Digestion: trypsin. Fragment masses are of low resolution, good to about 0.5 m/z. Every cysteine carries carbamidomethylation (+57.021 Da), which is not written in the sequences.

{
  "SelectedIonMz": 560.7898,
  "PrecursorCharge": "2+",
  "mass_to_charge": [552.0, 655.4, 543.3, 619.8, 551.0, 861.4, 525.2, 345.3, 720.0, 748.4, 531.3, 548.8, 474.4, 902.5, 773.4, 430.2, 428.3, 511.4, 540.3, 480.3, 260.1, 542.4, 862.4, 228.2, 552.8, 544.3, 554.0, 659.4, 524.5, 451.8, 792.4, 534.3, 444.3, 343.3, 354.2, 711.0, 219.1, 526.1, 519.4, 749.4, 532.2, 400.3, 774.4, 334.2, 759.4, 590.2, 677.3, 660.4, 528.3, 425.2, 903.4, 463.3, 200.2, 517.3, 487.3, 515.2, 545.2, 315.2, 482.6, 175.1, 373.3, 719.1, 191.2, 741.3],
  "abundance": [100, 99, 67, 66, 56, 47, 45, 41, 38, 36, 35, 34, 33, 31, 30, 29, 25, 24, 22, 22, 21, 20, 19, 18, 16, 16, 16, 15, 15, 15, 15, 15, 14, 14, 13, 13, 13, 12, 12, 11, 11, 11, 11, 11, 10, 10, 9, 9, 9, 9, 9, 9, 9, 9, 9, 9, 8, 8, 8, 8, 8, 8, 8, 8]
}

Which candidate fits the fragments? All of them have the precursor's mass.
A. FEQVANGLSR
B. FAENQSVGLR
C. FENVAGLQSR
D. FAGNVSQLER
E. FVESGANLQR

B: FAENQSVGLR.

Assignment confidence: 99%
Interpreted peaks: {"y1": 175.1, "a2": 191.2, "b2": 219.1, "y3": 345.3, "y4": 444.3, "y8++": 451.8, "y9++": 487.3, "y5": 531.3, "y5 isotope": 532.2, "parent-H2O++": 552.0, "b5": 590.2, "y6": 659.4, "b6": 677.3, "b7-NH3": 759.4, "y7": 773.4, "y7 isotope": 774.4, "y8": 902.5, "y8 isotope": 903.4}